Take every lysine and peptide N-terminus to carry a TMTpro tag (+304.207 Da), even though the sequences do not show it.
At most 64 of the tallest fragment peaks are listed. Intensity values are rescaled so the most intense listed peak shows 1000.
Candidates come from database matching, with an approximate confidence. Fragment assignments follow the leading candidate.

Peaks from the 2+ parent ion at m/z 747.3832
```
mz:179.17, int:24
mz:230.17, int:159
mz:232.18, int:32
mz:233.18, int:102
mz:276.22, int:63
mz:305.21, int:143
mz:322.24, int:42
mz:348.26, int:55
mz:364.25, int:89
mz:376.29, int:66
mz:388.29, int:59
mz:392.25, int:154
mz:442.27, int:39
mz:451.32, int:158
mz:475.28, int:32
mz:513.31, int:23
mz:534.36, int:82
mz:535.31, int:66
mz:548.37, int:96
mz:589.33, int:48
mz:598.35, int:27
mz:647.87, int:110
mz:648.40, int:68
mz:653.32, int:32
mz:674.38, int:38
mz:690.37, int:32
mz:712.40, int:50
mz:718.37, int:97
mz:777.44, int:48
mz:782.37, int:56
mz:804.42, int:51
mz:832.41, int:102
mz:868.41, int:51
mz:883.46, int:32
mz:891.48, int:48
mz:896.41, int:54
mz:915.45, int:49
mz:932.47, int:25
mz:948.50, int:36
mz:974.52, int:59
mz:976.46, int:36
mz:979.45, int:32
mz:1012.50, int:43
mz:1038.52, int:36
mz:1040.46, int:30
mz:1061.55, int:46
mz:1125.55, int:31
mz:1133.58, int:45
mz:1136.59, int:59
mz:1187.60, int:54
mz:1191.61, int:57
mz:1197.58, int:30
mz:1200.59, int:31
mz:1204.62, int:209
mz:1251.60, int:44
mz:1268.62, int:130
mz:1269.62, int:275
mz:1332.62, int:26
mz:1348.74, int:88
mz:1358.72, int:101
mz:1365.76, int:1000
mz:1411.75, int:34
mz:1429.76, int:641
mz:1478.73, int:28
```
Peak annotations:
| m/z | ion |
|---|---|
| 451.32 | y1 |
| 598.35 | y2 |
| 712.40 | y3 |
| 392.25 | b1 |
| 653.32 | b3 |
| 782.37 | b4 |
| 896.41 | b5 |
| 534.36 | y2-64 |
| 648.40 | y3-64 |
| 777.44 | y4-64 |
| 891.48 | y5-64 |
| 1038.52 | y6-64 |
| 475.28 | b2-64 |
| 589.33 | b3-64 |
| 718.37 | b4-64 |
| 832.41 | b5-64 |
| 979.45 | b6-64 |
| 364.25 | a1 |
| 868.41 | a5 |
| 305.21 | tag ion |
Proposed sequence: SM(+15.99)NENM(+15.99)K (highly likely, 90%)
Mods: oxidation on M2 and oxidation on M6
Chemical formula: C48[13C]14H106N12[15N]4O21S2
Theoretical neutral mass: 1492.7511 Da
Precursor mass error: +0.5 ppm
Matched intensity: 25%
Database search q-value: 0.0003

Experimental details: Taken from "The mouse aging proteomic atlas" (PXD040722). Source organism: Mus musculus. Sample conditions: strain: C57BL/6J; genotype: wild type; mixed in run: ages 6, 15, 24 and 30 months. The protease here was trypsin. Spectrometer: Orbitrap Fusion Lumos.